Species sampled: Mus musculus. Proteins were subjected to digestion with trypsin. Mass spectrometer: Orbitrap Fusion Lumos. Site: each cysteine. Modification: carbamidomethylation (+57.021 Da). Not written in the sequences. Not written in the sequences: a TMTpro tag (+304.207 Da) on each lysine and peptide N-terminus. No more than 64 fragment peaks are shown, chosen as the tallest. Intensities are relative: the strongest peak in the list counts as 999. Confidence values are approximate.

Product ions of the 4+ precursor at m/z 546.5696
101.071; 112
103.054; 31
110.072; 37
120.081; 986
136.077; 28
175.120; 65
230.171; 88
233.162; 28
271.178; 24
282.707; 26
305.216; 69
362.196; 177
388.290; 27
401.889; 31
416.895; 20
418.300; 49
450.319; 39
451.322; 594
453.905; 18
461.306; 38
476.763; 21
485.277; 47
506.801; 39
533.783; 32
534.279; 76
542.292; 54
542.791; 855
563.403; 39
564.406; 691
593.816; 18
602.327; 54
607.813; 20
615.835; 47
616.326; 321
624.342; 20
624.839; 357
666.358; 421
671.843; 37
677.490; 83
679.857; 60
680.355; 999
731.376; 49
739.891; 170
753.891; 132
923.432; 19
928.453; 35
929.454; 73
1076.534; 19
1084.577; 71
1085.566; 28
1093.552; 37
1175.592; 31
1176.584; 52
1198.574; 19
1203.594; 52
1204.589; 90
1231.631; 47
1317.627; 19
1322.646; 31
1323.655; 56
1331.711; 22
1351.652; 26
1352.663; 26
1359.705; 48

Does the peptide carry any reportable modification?
The answer is no.

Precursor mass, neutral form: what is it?
Take the m/z, subtract 1.00728, multiply what remains by 4, and you get 2182.249 Da.

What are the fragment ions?
b8(2+) = 680.355, immonium F = 120.081, b6(2+) = 542.791, y2 = 564.406, y1 = 451.322, b7(2+) = 616.326, b6(3+) = 362.196, b9(2+) = 753.891, immonium Q = 101.071, y3 = 677.490, b6-NH3(2+) = 534.279, b6 = 1084.577, cleaved tag = 305.216, b1 = 418.300, b8 = 1359.705, b5(2+) = 485.277, immonium H = 110.072, b8-NH3(2+) = 671.843, b6-H2O(2+) = 533.783, y2(2+) = 282.707, a8 = 1331.711, b5-NH3(2+) = 476.763, b7-NH3(2+) = 607.813, b8(3+) = 453.905

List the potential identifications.
IHREEDFQFILK
Reliability: almost certain